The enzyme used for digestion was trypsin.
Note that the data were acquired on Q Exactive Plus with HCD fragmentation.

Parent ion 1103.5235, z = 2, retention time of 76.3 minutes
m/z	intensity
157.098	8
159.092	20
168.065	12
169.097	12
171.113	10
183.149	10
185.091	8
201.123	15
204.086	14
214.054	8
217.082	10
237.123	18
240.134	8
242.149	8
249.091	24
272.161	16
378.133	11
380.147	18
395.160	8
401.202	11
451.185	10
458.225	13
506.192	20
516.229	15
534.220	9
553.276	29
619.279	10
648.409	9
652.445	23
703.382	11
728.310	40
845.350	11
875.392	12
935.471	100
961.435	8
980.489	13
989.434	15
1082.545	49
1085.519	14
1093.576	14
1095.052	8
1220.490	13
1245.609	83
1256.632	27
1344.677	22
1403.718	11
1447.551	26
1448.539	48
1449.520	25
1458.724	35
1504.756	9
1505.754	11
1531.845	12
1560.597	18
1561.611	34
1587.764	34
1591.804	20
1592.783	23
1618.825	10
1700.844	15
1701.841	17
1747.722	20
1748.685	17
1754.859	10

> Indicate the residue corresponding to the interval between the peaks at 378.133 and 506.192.
Difference 128.059, in line with glutamine (Q) (residue mass 128.059).

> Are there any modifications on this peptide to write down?
Yes, this peptide carries oxidation on M2.

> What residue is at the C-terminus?
Arginine, symbol R.

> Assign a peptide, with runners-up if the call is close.
TM[+15.9949]EQLENVYFPWVSQYR (very high, 99%)

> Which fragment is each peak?
immonium W: 159.092
b2-CH4SO: 185.091
b2: 249.091
b3: 378.133
b4: 506.192
y4: 553.276
b5: 619.279
b7-NH3: 845.350
y7: 935.471
b8: 961.435
y8: 1082.545
y9: 1245.609
y10: 1344.677
y11: 1458.724
y12: 1587.764
y13: 1700.844
y13 13C: 1701.841

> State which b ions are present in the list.
b2, b3, b4, b5 and b8.

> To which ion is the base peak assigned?
The peak at m/z 935.471 is the ion y7, which here means the last 7 residues (PWVSQYR), charge 1+.

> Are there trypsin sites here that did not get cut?
No, none.